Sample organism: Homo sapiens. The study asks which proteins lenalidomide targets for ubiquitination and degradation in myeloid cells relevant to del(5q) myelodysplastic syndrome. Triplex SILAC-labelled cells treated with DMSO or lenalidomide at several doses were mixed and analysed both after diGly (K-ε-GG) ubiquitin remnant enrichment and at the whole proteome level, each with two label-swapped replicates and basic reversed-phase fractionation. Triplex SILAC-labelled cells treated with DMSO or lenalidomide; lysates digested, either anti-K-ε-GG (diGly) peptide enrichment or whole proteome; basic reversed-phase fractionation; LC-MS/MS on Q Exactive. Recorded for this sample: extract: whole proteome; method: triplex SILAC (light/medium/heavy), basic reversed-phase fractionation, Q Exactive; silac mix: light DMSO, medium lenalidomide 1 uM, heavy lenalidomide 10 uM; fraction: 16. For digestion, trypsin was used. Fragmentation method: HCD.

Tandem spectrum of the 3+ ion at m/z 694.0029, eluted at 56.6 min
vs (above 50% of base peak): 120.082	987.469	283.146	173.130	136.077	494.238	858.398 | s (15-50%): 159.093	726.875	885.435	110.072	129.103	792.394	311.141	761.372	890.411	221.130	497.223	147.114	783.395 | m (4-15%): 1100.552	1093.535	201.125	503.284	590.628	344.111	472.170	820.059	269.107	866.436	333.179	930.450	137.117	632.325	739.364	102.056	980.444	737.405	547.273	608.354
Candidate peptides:
1. FYWMHSKLPEEEGLGEK (99%)
Modifications: none
Formula: C96H138N22O28S
Cleavages seen: 11 of 16
Protein match: Snurportin-1 (SNUPN, O95149)
Residues: 205-221
Marked peaks:
102.056,E immonium
110.072,H immonium
120.082,F immonium
129.103,y1-H2O
136.077,Y immonium
147.114,y1
159.093,W immonium
269.107,int. MH
283.146,a2
311.141,b2
333.179,y3
494.238,y9++
497.223,b3
503.284,y5
547.273,b8++
590.628,y15+++
632.325,y6
726.875,y13++
761.372,y7
783.395,y14-H2O++
792.394,y14++
885.435,y15++
890.411,y8
980.444,b7
987.469,y9
1093.535,b8
1100.552,y10